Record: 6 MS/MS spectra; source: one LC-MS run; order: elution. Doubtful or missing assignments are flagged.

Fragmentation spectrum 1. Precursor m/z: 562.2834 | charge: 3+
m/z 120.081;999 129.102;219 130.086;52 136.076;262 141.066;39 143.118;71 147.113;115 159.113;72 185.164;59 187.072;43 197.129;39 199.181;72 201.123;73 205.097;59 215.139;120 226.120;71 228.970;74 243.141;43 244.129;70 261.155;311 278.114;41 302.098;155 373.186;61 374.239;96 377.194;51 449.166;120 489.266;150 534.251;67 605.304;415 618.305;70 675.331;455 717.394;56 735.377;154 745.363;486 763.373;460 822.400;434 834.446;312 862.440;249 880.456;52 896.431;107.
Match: RYGLDASVFGEDINK isolated at M+1
Est. probability: 99%
Elemental formula: C74H114N20O25
Matched intensity: 85%
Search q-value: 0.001
Matched peaks:
m/z 120.081;999[imm. F] 129.102;219[y1-H2O] 130.086;52[y1-NH3] 136.076;262[imm. Y] 141.066;39[unassigned] 143.118;71[unassigned] 147.113;115[y1] 159.113;72[unassigned] 185.164;59[unassigned] 187.072;43[int. DA] 197.129;39[unassigned] 199.181;72[unassigned] 201.123;73[unassigned] 205.097;59[int. FG] 215.139;120[unassigned] 226.120;71[unassigned] 228.970;74[unassigned] 243.141;43[unassigned] 244.129;70[y2-NH3] 261.155;311[y2] 278.114;41[unassigned] 302.098;155[int. GED] 373.186;61[b7-H2O 2+] 374.239;96[y3] 377.194;51[b3] 449.166;120[int. FGED] 489.266;150[y4] 534.251;67[unassigned] 605.304;415[b5] 618.305;70[y5] 675.331;455[y6] 717.394;56[unassigned] 735.377;154[a7] 745.363;486[b7-H2O] 763.373;460[b7] 822.400;434[y7] 834.446;312[a8] 862.440;249[b8] 880.456;52[unassigned] 896.431;107[unassigned].

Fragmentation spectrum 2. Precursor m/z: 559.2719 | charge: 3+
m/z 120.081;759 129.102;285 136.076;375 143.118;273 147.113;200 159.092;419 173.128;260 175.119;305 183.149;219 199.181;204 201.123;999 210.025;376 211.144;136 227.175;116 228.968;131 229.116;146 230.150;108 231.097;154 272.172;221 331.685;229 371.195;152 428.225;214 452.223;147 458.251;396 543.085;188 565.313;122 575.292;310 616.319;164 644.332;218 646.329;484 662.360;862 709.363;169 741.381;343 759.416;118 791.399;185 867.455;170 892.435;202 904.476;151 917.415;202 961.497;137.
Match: EEWSK[Methyl]FNPWWPR
Est. probability: 85%
Elemental formula: C82H106N20O19
Mass error: -0.3 ppm
Matched intensity: 32%
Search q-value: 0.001
Matched peaks:
m/z 120.081;759[imm. F] 129.102;285[unassigned] 136.076;375[unassigned] 143.118;273[unassigned] 147.113;200[unassigned] 159.092;419[imm. W] 173.128;260[unassigned] 175.119;305[y1] 183.149;219[unassigned] 199.181;204[unassigned] 201.123;999[unassigned] 210.025;376[unassigned] 211.144;136[unassigned] 227.175;116[unassigned] 228.968;131[unassigned] 229.116;146[unassigned] 230.150;108[unassigned] 231.097;154[a2] 272.172;221[y2] 331.685;229[unassigned] 371.195;152[y5 2+] 428.225;214[unassigned] 452.223;147[unassigned] 458.251;396[y3] 543.085;188[unassigned] 565.313;122[unassigned] 575.292;310[unassigned] 616.319;164[y9 2+] 644.332;218[y4] 646.329;484[unassigned] 662.360;862[unassigned] 709.363;169[y10 2+] 741.381;343[y5] 759.416;118[unassigned] 791.399;185[unassigned] 867.455;170[unassigned] 892.435;202[unassigned] 904.476;151[unassigned] 917.415;202[b7-H2O] 961.497;137[unassigned].

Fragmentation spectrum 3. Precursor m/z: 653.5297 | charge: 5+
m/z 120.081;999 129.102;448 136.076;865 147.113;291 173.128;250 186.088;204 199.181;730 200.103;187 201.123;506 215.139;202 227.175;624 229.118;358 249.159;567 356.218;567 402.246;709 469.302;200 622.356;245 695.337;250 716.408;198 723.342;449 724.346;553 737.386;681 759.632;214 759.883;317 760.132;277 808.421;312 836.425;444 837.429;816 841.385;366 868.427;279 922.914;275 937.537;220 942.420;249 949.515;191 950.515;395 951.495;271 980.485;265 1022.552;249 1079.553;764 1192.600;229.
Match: unidentified

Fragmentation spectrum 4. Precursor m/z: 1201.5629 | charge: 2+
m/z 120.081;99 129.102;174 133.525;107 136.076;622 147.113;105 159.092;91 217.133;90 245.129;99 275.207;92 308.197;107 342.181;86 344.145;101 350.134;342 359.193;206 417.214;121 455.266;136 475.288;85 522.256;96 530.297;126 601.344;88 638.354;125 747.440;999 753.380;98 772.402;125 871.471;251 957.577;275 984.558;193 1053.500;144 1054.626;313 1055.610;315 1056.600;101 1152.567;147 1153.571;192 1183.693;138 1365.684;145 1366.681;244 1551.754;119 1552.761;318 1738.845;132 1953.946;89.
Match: ADYVTNWWNVVNWDYAEKK isolated at M+1
Est. probability: 40%
Close rivals: ADYVTN[Deamidated]WWNVVNWDYAEKK (prob. 25%); ADYVTNWWN[Deamidated]VVNWDYAEKK (prob. 20%)
Matched peaks for the leading candidate:
m/z 120.081;99[unassigned] 129.102;174[y1-H2O] 133.525;107[unassigned] 136.076;622[imm. Y] 147.113;105[y1] 159.092;91[imm. W] 217.133;90[unassigned] 245.129;99[unassigned] 275.207;92[y2] 308.197;107[unassigned] 342.181;86[unassigned] 344.145;101[unassigned] 350.134;342[b3] 359.193;206[unassigned] 417.214;121[unassigned] 455.266;136[unassigned] 475.288;85[y4] 522.256;96[unassigned] 530.297;126[unassigned] 601.344;88[unassigned] 638.354;125[y5] 747.440;999[unassigned] 753.380;98[y6] 772.402;125[unassigned] 871.471;251[unassigned] 957.577;275[unassigned] 984.558;193[unassigned] 1053.500;144[y8] 1054.626;313[unassigned] 1055.610;315[unassigned] 1056.600;101[unassigned] 1152.567;147[y9] 1153.571;192[y9 13C] 1183.693;138[unassigned] 1365.684;145[y11] 1366.681;244[y11 13C] 1551.754;119[y12] 1552.761;318[y12 13C] 1738.845;132[unassigned] 1953.946;89[unassigned].

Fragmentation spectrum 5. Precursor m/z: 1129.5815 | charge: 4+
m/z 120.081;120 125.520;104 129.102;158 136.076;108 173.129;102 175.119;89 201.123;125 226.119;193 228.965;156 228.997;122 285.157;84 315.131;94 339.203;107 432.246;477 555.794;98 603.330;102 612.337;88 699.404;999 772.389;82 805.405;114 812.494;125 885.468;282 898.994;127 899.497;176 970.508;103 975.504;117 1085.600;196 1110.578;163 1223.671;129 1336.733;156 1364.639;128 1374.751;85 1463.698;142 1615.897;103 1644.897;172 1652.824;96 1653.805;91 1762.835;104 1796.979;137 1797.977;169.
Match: LKESIDAGAPQLIVEDLW[Oxidation]DLLQYHVATYFDNEIPGLPTSK
Est. probability: 30%
Close rivals: LKESIDAGAPQLIVEDLWDLLQYH[Oxidation]VATYFDNEIPGLPTSK (prob. 5%)
Positional isomers that this scan does not fully resolve.
Matched peaks for the leading candidate:
m/z 120.081;120[imm. F] 125.520;104[unassigned] 129.102;158[y1-H2O] 136.076;108[imm. Y] 173.129;102[int. SI-CO] 175.119;89[unassigned] 201.123;125[int. SI] 226.119;193[int. PQ] 228.965;156[unassigned] 228.997;122[unassigned] 285.157;84[unassigned] 315.131;94[int. DAGA] 339.203;107[int. PQL] 432.246;477[y4] 555.794;98[b11 2+] 603.330;102[b12-H2O 2+] 612.337;88[b12 2+] 699.404;999[y7] 772.389;82[unassigned] 805.405;114[unassigned] 812.494;125[y8] 885.468;282[b9] 898.994;127[unassigned] 899.497;176[unassigned] 970.508;103[unassigned] 975.504;117[unassigned] 1085.600;196[unassigned] 1110.578;163[b11] 1223.671;129[b12] 1336.733;156[b13] 1364.639;128[unassigned] 1374.751;85[unassigned] 1463.698;142[y13-NH3] 1615.897;103[unassigned] 1644.897;172[unassigned] 1652.824;96[y15] 1653.805;91[unassigned] 1762.835;104[unassigned] 1796.979;137[unassigned] 1797.977;169[unassigned].

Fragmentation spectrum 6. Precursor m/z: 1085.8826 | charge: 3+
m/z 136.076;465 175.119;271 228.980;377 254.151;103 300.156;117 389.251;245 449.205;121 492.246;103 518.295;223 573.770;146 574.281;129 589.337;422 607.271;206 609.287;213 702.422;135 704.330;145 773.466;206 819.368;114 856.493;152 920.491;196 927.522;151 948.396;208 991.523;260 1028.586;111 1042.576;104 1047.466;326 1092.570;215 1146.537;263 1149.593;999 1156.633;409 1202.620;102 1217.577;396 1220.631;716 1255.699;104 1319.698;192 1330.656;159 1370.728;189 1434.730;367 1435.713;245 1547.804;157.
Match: DALSM[Oxidation]GLDEVVAISTGYLDVAGTAMALAETVR
Est. probability: 85%
Elemental formula: C139H231N35O50S2
Mass error: +6.4 ppm
Matched intensity: 25%
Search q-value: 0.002
Matched peaks:
m/z 136.076;465[imm. Y] 175.119;271[y1] 228.980;377[unassigned] 254.151;103[unassigned] 300.156;117[b3] 389.251;245[unassigned] 449.205;121[int. GYLD] 492.246;103[unassigned] 518.295;223[unassigned] 573.770;146[unassigned] 574.281;129[unassigned] 589.337;422[unassigned] 607.271;206[unassigned] 609.287;213[unassigned] 702.422;135[unassigned] 704.330;145[b7] 773.466;206[unassigned] 819.368;114[unassigned] 856.493;152[unassigned] 920.491;196[unassigned] 927.522;151[unassigned] 948.396;208[b9] 991.523;260[unassigned] 1028.586;111[unassigned] 1042.576;104[unassigned] 1047.466;326[b10] 1092.570;215[unassigned] 1146.537;263[b11] 1149.593;999[unassigned] 1156.633;409[unassigned] 1202.620;102[unassigned] 1217.577;396[b12] 1220.631;716[unassigned] 1255.699;104[unassigned] 1319.698;192[unassigned] 1330.656;159[b13] 1370.728;189[unassigned] 1434.730;367[unassigned] 1435.713;245[unassigned] 1547.804;157[unassigned].

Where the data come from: Conditions of this sample: organism: Metallosphaera javensis and Candidatus Micrarchaeota ARM-1; material: whole cells; treatment: co-culture with symbiont ARM-1. For digestion, trypsin was used. Acquisition: HCD on Orbitrap Exploris 480.